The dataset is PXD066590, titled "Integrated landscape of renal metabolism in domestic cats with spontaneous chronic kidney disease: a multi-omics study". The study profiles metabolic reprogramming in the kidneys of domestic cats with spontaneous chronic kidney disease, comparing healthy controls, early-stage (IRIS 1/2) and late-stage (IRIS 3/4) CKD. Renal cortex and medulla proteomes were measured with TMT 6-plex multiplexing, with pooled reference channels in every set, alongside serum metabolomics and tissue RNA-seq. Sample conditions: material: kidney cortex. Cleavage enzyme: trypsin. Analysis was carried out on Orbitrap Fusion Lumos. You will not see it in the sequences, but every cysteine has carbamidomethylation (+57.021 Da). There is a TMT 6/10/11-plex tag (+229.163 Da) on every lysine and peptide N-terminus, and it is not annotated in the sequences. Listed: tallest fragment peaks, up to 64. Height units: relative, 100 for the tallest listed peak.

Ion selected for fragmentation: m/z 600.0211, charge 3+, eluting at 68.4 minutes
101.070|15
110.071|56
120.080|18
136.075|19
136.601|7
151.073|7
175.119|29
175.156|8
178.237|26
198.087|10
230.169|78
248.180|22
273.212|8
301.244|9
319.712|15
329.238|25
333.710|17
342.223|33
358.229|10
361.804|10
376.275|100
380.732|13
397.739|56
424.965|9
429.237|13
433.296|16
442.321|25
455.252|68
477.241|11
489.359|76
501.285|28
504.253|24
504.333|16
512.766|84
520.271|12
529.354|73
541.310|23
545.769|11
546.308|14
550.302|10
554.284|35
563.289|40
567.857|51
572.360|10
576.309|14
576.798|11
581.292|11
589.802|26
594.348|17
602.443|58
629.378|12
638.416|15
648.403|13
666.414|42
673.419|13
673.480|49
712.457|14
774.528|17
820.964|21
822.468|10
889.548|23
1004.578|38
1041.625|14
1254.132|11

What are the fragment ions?
376.275 [y1]; 489.359 [y2]; 602.443 [y3]; 673.480 [y4]; 774.528 [y5]; 889.548 [y6]; 1004.578 [y7]; 329.238 [b1]; 442.321 [b2]; 529.354 [b3]; 666.414 [b4]; 333.710 [b4²⁺]; 397.739 [b5²⁺]; 455.252 [b6²⁺]; 512.766 [b7²⁺]; 563.289 [b8²⁺]; 648.403 [b4-H2O]; 504.253 [b7-NH3²⁺]; 554.284 [b8-H2O²⁺]; 589.802 [b9-H2O²⁺]; 301.244 [a1]; 638.416 [a4]; 594.348 [parent-NH3³⁺]; 101.070 [imm Q]; 110.071 [imm H]; 230.169 [whole tag]

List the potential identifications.
VLSHQDDTALLK - very high, 99%

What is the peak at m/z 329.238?
m/z 329.238 is due to b1, that is, the first residue (V), charge 1+.